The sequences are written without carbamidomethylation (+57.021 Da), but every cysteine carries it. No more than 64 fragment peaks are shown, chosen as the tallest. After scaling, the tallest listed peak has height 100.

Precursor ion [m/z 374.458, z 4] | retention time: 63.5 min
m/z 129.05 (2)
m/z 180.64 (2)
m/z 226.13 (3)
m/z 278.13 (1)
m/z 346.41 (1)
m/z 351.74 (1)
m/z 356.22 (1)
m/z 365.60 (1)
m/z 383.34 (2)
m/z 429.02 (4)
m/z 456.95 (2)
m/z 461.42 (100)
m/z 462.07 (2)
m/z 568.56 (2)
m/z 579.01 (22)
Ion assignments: y11(3+) at 461.42 | y9(2+) at 579.01 | y10(3+) at 429.02 | y3(2+) at 180.64 | y6(2+) at 383.34
Possible identities:
1. LPKPFFFEEGKR [very strong, 99%]
Modifications: none; Formula: C73H107N17O17; Calculated mass: 1493.8031 Da; Intensity explained: 89%; Cleavages seen: 5 of 11; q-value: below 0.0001; Protein match: Carboxylesterase (NWMN_0748, A0A0H3K7L4); Residues: 5-16; Measured neutral mass: 1493.803 Da; Order not fixed by the main ion series: P4-F6, F7-E9, G10-R12

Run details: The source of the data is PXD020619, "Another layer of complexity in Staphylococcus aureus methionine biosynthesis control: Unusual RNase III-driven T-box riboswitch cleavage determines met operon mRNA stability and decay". The specimen is from Staphylococcus aureus subsp. aureus str. Newman. Recorded for this sample: strain: Newman; material: cells; medium: chemically defined medium without methionine; treatment: methionine addition after methionine deprivation; dose: 10 mM methionine; time: 60 min after methionine addition; method: Orbitrap Elite, label-free. Cleavage enzyme: trypsin. Fragmentation = CID. Fragment m/z values are accurate only to about 0.5.